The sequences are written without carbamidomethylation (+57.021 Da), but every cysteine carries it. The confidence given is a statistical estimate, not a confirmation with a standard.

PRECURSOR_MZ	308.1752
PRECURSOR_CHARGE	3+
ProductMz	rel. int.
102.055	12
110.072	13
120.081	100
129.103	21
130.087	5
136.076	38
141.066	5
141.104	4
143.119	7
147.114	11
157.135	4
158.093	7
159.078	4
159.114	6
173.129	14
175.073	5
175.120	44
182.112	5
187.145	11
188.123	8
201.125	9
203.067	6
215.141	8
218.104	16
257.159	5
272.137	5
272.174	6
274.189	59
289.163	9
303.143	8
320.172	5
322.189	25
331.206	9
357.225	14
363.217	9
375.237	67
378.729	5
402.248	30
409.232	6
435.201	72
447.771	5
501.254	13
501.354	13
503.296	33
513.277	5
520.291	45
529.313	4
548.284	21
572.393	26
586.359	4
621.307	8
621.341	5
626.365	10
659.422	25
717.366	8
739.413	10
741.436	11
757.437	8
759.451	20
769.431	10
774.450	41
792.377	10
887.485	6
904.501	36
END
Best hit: YRDLTVR (confidence 99%)
Modified residues: none; Error: +0.6 ppm; Share of listed intensity explained: 41%; Bond coverage: 6 of 6; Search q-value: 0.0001; Observed mass: 921.504 Da; Residues the ladder does not order: none
Assignments: y1 at 175.120, y2 at 274.189, y3 at 375.237, y3++ at 188.123, y6 at 759.451, b2 at 320.172, b3 at 435.201, b3++ at 218.104, b4 at 548.284, y1-NH3 at 158.093, y2-NH3 at 257.159, y3-H2O at 357.225, y6-H2O at 741.436, b2-NH3 at 303.143, a4 at 520.291, Imm-Y at 136.076

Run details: Material from Homo sapiens was analysed. Digestion of the proteins employed trypsin. The peptides were measured on Orbitrap Exploris 480. Fragments with a clear isotope pattern were recalculated as singly charged ions.